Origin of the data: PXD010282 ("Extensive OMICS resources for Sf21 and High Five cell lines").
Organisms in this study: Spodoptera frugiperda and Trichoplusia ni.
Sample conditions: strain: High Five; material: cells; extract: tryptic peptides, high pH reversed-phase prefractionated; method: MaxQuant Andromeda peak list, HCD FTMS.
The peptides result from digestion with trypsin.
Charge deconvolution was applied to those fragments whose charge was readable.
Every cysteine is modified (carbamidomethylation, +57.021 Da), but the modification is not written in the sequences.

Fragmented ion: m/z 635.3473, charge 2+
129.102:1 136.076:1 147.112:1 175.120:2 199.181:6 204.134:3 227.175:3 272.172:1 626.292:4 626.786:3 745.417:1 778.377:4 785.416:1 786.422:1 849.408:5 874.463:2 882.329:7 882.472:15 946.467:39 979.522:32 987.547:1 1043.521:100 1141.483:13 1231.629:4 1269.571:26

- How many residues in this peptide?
  11 residues long.

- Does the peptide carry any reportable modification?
  Yes, as follows: oxidation on M9.

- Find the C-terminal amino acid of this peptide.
  Arginine, written R.

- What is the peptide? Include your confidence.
  LIPPADEVM(+15.99)LR
Chance of being right: 0.99

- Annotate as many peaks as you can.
  175.120 [y1], 199.181 [a2], 227.175 [b2], 778.377 [y6], 785.416 [y7-64], 849.408 [y7], 882.472 [y8-64], 946.467 [y8], 979.522 [y9-64], 1043.521 [y9]